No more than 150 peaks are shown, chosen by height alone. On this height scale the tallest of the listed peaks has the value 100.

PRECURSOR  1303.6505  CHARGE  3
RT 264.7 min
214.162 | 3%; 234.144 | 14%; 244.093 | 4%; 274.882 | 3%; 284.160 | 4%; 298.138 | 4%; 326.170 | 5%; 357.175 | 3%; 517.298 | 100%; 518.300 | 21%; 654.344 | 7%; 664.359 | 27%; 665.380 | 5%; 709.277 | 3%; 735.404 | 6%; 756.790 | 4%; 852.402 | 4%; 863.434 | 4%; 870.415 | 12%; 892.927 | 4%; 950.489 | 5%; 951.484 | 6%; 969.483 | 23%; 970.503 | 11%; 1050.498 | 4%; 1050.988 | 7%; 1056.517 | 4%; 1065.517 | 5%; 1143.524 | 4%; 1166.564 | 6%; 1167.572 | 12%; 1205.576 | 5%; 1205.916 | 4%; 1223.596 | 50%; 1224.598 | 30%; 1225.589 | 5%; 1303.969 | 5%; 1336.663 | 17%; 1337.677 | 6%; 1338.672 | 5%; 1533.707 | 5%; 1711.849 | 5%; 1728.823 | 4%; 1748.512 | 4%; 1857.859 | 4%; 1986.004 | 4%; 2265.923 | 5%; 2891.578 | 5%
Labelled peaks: 234.144 is y2, 517.298 is y5, 664.359 is y6, 735.404 is y7, 950.489 is y9, 1065.517 is y10, 1166.564 is y11, 1223.596 is y12, 1336.663 is y13, 870.415 is b9, 969.483 is b10, 1056.517 is b11, 1533.707 is b16, 1205.576 is y12-H2O, 298.138 is b3-H2O, 852.402 is b9-H2O, 951.484 is b10-H2O, 244.093 is internal-NE, 284.160 is internal-PSV, 326.170 is internal-PDL, 357.175 is internal-LNE, 518.300 is y5 13C, 1224.598 is y12 13C, 1337.677 is y13 13C, 1338.672 is y13 13C2
Sequence: VSEPDLTGAVSSTDSSPLLNEVSSSLIGTDSQAFPSVSK
Estimated probability: 90%
Alternatives: none
Mods: none
Precursor error: +6.0 ppm
Cleavages seen: 13 of 38
Source protein: Sorbin and SH3 domain-containing protein 1 (SORBS1, Q9BX66)
Residues: 258-296
Order not fixed by the main ion series: V1-A9, S12-S16, P17-L26, S31-Q32, P35-V37, S38-K39

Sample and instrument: Derived from Homo sapiens. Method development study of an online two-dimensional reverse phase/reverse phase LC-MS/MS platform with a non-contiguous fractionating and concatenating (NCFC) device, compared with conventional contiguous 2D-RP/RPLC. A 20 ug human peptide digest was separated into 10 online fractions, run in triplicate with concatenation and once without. Conditions of this sample: fraction: 10. enzyme=trypsin. Fragment ions were generated by HCD.